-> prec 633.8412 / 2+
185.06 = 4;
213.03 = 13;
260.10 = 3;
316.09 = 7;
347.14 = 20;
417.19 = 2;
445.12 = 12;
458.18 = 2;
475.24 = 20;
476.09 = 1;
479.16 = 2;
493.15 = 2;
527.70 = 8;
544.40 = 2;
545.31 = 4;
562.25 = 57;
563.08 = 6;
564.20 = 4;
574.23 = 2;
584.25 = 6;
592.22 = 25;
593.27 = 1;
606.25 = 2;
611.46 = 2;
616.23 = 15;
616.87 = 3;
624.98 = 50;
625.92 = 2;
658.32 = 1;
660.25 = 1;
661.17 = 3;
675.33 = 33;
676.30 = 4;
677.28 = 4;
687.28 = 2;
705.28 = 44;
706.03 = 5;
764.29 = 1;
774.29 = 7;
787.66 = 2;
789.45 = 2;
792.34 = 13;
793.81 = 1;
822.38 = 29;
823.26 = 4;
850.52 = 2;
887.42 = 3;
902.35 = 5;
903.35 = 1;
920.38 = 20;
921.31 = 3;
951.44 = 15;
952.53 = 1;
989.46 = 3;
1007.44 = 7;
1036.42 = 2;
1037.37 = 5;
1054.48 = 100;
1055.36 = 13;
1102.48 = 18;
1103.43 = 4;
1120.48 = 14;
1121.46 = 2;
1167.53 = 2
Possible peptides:
- VLCEFISQSIK	0.99
Mods: none; Chemical formula: C57H95N13O17S; Calculated monoisotopic mass: 1265.6690 Da; Error: -0.9 ppm; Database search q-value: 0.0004; Protein match: Apolipoprotein B-100 (APOB, P04114); Taxon: Homo sapiens; Neutral mass: 1265.668 Da; Termini: one end was not made by the enzyme; Order not shown by the fragments: none
Peak identities: 185.06 -> a2 | 213.03 -> b2 | 260.10 -> y2 | 316.09 -> b3 | 347.14 -> y3 | 445.12 -> b4 | 475.24 -> y4 | 476.09 -> y4+i | 527.70 -> y9²⁺ | 545.31 -> y5-NH3 | 562.25 -> y5 | 563.08 -> y5+i | 574.23 -> b5-H2O | 584.25 -> y10²⁺ | 592.22 -> b5 | 593.27 -> b5+i | 624.98 -> parent-H2O²⁺ | 675.33 -> y6 | 676.30 -> y6+i | 677.28 -> a6 | 687.28 -> b6-H2O | 705.28 -> b6 | 774.29 -> b7-H2O | 792.34 -> b7 | 822.38 -> y7 | 823.26 -> y7+i | 902.35 -> b8-H2O | 920.38 -> b8 | 921.31 -> b8+i | 951.44 -> y8 | 952.53 -> y8+i | 989.46 -> b9-H2O | 1007.44 -> b9 | 1036.42 -> y9-H2O | 1037.37 -> y9-NH3 | 1054.48 -> y9 | 1055.36 -> y9+i | 1102.48 -> b10-H2O | 1120.48 -> b10 | 1121.46 -> b10+i | 1167.53 -> y10

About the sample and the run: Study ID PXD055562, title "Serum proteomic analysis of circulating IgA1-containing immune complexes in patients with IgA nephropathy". Sample organism: Homo sapiens. The sample was digested using trypsin. The spectra were recorded on LTQ Orbitrap Velos. Fragments were measured at unit resolution, so match them within 0.5 m/z.